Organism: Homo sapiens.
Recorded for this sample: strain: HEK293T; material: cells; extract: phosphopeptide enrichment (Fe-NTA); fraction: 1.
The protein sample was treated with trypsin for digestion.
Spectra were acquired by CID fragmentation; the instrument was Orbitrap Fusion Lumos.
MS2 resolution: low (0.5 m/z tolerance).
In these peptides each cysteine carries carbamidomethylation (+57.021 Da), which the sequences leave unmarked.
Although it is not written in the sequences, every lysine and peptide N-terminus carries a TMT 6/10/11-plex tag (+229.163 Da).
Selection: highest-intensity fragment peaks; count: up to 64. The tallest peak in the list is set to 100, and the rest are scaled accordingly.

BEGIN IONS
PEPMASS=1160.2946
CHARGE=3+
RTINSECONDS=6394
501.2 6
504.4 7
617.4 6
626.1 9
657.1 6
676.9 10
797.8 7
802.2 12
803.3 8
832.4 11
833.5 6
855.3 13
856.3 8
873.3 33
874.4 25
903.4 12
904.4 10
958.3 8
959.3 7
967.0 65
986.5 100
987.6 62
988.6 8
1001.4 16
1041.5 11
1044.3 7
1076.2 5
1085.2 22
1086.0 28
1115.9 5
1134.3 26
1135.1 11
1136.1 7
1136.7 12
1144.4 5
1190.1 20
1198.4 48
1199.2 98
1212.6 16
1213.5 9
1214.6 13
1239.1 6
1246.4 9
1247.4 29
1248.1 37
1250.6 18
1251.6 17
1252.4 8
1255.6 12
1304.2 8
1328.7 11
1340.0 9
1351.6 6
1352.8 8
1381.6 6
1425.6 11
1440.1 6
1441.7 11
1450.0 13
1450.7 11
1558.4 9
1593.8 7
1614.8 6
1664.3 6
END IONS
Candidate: AAESLTAIPEPAS[Phospho]PQLLETPIHASQIQK
Probability correct: 0.98
Molecular formula: C146[13C]8H255N36[15N]2O50P
Precursor mass error: +2.7 ppm
Explained intensity: 55%
Bonds covered: 15 of 27
Protein match: Mediator of DNA damage checkpoint protein 1 (MDC1, Q14676)
Location: 1763-1790
Taxon: Homo sapiens
Order taken from the database: A1-E3, S4-T6, A12-S13, P14-L16, L17-E18, P20-H22, S24-Q25, Q27-K28
Assignments: 501.2: b3 | 504.4: y2 | 617.4: y3 | 797.8: y12++ | 802.2: b6 | 803.3: b6 13C | 832.4: y5 | 833.5: y5 13C | 855.3: b7-H2O | 856.3: b7-H2O 13C | 873.3: b7 | 903.4: y6 | 967.0: y15++ | 986.5: b8 | 987.6: b8 13C | 1041.5: y16-NH3++ or y16-H2O++ | 1086.0: y17++ | 1134.3: y18++ | 1198.4: y19++ | 1212.6: b10 | 1213.5: b10 13C | 1247.4: y20++ | 1250.6: y9 | 1251.6: y9 13C | 1304.2: y21++ | 1351.6: y10 | 1593.8: y12